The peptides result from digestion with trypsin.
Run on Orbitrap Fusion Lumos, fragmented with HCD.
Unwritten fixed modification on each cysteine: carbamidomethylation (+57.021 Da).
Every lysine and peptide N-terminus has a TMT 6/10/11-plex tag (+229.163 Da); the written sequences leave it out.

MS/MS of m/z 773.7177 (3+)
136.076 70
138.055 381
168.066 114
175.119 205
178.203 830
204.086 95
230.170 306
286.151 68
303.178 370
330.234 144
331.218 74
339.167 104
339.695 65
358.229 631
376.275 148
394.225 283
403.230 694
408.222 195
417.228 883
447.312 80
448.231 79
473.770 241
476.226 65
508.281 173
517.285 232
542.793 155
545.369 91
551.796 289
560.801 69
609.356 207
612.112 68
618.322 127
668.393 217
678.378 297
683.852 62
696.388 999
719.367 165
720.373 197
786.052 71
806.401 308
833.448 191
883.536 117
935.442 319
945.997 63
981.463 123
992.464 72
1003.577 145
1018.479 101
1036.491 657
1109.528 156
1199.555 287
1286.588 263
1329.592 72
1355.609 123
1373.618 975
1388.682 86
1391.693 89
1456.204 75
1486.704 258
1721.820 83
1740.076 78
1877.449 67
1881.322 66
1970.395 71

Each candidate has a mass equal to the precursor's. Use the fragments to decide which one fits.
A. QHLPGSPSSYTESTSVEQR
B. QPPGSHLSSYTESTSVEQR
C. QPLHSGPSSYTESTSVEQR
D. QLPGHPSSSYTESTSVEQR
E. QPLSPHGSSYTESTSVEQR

B, QPPGSHLSSYTESTSVEQR. Number of matched b and y ions: 15 for A, 20 for B, 15 for C, 15 for D and 15 for E.

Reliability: near certain, 99%
Explained peaks: 175.119 is y1 +R, 303.178 is y2 +Q, 618.322 is y5 +SVE, 719.367 is y6 +T, 806.401 is y7 +S, 935.442 is y8 +E, 1036.491 is y9 +T, 1199.555 is y10 +Y, 1286.588 is y11 +S, 1373.618 is y12 +S, 1486.704 is y13 +L, 981.463 is y18²⁺, 358.229 is b1 +Q, 609.356 is b4 +PPG, 696.388 is b5 +S, 833.448 is b6 +H, 417.228 is b6²⁺, 473.770 is b7²⁺ +L, 517.285 is b8²⁺ +S, 560.801 is b9²⁺ +S, 286.151 is y2-NH3, 1018.479 is y9-H2O, 1355.609 is y12-H2O, 678.378 is b5-H2O, 408.222 is b6-H2O²⁺, 508.281 is b8-H2O²⁺, 551.796 is b9-H2O²⁺, 683.852 is b11-H2O²⁺, 330.234 is a1, 668.393 is a5, 339.167 is internal PPGS, 476.226 is internal PPGSH, 136.076 is Y immonium, 230.170 is cleaved tag